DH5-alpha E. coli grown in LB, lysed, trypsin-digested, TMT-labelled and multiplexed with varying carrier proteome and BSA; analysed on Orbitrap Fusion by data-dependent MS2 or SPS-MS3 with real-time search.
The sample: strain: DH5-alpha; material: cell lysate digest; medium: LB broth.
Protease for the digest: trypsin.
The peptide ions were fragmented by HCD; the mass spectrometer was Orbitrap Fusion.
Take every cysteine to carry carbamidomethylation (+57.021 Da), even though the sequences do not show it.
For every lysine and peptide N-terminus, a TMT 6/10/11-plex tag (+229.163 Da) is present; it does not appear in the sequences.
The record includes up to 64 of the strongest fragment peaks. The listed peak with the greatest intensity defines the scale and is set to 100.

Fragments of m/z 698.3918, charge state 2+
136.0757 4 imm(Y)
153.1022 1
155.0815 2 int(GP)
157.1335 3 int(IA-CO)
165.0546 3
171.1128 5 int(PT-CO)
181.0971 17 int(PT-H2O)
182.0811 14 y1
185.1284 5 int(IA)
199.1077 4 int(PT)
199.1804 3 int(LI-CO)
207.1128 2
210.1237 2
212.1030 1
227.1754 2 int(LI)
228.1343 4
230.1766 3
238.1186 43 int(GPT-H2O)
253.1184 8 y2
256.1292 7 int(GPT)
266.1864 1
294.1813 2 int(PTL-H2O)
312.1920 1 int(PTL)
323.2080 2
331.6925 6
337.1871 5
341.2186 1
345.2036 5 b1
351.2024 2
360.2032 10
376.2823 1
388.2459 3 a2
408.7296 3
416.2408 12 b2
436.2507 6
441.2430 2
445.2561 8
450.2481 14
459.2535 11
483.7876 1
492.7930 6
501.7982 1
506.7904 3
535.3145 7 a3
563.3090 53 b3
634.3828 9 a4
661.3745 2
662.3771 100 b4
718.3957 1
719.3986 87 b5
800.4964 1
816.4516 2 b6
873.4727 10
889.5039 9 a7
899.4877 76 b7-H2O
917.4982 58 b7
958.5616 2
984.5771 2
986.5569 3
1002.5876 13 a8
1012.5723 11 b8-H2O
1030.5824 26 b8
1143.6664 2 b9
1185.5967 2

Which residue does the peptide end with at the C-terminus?
The residue is tyrosine (Y).

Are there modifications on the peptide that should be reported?
The answer is no.

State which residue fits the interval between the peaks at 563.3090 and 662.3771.
The difference is 99.0681, which corresponds to valine (V), residue mass 99.0684.

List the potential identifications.
DAFVGPTLIAY
Probability correct: 0.99
Not ruled out: nothing close